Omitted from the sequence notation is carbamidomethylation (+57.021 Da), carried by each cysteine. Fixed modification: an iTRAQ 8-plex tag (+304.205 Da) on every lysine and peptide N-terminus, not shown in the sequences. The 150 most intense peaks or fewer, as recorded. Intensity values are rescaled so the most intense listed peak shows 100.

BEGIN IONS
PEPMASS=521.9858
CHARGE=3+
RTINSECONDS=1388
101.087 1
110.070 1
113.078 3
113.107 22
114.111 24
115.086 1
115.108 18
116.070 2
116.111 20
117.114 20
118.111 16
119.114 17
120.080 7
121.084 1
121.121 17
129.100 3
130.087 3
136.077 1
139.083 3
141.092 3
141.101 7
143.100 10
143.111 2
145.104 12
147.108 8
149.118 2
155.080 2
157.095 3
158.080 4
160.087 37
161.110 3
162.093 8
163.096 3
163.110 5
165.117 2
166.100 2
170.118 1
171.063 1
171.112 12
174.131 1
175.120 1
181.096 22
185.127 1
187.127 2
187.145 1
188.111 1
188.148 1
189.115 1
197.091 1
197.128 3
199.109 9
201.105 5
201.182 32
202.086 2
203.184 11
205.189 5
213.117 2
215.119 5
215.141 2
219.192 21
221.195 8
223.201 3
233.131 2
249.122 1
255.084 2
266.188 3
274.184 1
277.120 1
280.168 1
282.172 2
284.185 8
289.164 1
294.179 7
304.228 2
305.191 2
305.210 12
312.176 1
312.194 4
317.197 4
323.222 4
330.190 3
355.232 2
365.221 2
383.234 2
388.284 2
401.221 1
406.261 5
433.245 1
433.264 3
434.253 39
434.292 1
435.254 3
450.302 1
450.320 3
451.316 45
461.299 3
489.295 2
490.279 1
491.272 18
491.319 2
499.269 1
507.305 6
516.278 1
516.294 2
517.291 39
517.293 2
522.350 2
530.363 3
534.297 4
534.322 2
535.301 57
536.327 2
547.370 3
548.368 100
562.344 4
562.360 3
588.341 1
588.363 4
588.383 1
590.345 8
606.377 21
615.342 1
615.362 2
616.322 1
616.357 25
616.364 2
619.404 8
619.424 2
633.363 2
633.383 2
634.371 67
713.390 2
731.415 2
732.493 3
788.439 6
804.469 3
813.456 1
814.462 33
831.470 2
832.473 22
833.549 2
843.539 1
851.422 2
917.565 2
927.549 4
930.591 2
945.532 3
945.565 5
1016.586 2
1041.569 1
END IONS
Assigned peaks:
y1 +K: 451.32
y2 +P: 548.37
y3 +A: 619.40
y4 +L: 732.49
y5 +T: 833.55
y6 +P: 930.59
b1 +E: 434.25
b2 +T: 535.30
b3 +V: 634.37
b4 +P: 731.42
b5 +T: 832.47
b6 +L: 945.57
b7 +A: 1016.59
y1-NH3: 434.29
b2-H2O: 517.29
b3-H2O: 616.36
b5-H2O: 814.46
b6-H2O: 927.55
a1: 406.26
a2: 507.31
a3: 606.38
a5: 804.47
internal-PT-CO: 171.11
internal-PT-H2O: 181.10
internal-LA: 185.13
internal-TL-CO: 187.15
internal-VP: 197.13
internal-PT: 199.11
internal-TL: 215.14
internal-PTL-H2O: 294.18
internal-PTL: 312.19
whole tag: 305.21
reporter ion: 113.11
reporter ion: 114.11
reporter ion: 115.11
reporter ion: 116.11
reporter ion: 117.11
reporter ion: 118.11
reporter ion: 119.11
reporter ion: 121.12
b1 13C: 435.25
Best candidate: ETVPTLAPK
How sure: 99%
Formula: C57[13C]14H122N16[15N]2O20 | Precursor error: -8.8 ppm | Cleavages seen: 8 of 8 | Protein: PEST proteolytic signal-containing nuclear protein (Pcnp, Q6P8I4) | Location: 97-105 | Protein's organism: Mus musculus | Stretches of unproven order: none

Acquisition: Species sampled: Mus musculus. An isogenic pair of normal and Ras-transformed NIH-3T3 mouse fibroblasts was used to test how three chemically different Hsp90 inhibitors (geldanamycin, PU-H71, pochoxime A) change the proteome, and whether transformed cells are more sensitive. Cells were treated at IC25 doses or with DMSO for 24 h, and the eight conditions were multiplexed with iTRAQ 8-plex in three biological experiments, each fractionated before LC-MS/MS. The sample: material: cultured fibroblast cells; time: 24 h treatment; medium: DMEM with 10% fetal bovine serum; mixed in run: normal NIH-3T3 and Ras-transformed NIH-3T3 cells treated with vehicle (DMSO), geldanamycin, PU-H71 or pochoxime A. Proteins were proteolysed with trypsin. Acquired on TripleTOF 5600.